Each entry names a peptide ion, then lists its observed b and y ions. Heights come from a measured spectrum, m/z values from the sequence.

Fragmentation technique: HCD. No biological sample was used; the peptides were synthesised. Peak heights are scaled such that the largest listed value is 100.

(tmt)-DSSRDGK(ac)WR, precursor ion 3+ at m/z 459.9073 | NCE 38
175.119 100 y1
338.185 29 b4++
345.197 62 b1
361.198 49 y2
395.698 35 b5++
424.209 11 b6++
430.230 7 y6++
432.229 29 b2
509.262 54 b7++
517.262 97 y8++
519.261 40 b3
531.304 16 y3
588.325 100 y4
602.301 15 b8++
703.352 46 y5
847.411 17 b6

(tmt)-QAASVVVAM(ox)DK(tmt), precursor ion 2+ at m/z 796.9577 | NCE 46
358.229 92 b1
376.276 64 y1
429.266 68 b2
491.303 16 y2
500.303 63 b3
547.310 1 y8++
587.335 100 b4
618.347 2 y10++
686.403 56 b5
785.472 41 b6
884.540 12 b7
955.577 4 b8

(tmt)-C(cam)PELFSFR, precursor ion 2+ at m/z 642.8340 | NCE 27
175.119 37 y1
322.187 5 y2
390.201 100 b1
409.219 5 y3
556.288 4 y4
616.296 40 b3
669.372 31 y5
729.380 20 b4
876.449 20 b5
895.467 68 y7
963.481 18 b6
1110.549 10 b7

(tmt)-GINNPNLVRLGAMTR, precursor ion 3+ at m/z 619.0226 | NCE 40
175.119 100 y1
276.167 7 y2
287.192 20 b1
400.276 23 b2
402.729 5 y7++
407.207 5 y3
478.244 7 y4
508.805 5 y9++
514.319 52 b3
535.266 27 y5
604.359 14 b9++
614.353 14 y11++
628.362 89 b4
648.350 32 y6
671.375 5 y12++
689.412 5 b11++
724.930 11 b12++
728.396 7 y13++
784.938 5 y14++
790.451 5 b13++
839.457 16 b6
840.974 9 b14++
952.541 5 b7

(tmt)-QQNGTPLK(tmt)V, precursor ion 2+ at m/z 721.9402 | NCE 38
358.229 63 b1
475.344 34 y2
486.287 30 b2
543.329 2 y8++
588.428 5 y3
600.330 21 b3
657.352 19 b4
663.401 38 b8++
685.481 100 y4
758.399 55 b5
786.529 8 y5
843.550 17 y6
957.593 13 y7
968.536 12 b7
1085.652 18 y8

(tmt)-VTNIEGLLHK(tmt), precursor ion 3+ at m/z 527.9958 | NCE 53
257.171 27 y2++
329.239 45 b1
376.276 77 y1
430.286 38 b2
513.335 29 y2
544.329 100 b3
626.419 5 y3
657.413 23 b4
786.456 18 b5
796.524 1 y5
843.477 17 b6

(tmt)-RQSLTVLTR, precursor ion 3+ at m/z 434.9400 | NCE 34
175.119 100 y1
193.639 22 b1++
257.669 11 b2++
276.167 22 y2
301.185 22 b3++
357.727 11 b4++
389.251 78 y3
408.250 56 b5++
457.785 100 b6++
488.319 56 y4
514.330 78 b2
564.851 22 b8++
589.367 78 y5
702.451 11 y6
789.483 11 y7

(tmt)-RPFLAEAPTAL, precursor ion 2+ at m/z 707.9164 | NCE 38
132.102 13 y1
203.139 19 y2
304.187 7 y3
386.271 20 b1
401.239 32 y4
407.760 13 b5++
472.277 100 y5
507.800 86 b7++
556.327 50 b8++
606.851 61 b9++
630.393 2 b3
642.369 15 b10++
743.477 5 b4
814.514 7 b5
943.556 51 b6
1014.593 38 b7
1212.694 4 b9
1283.731 1 b10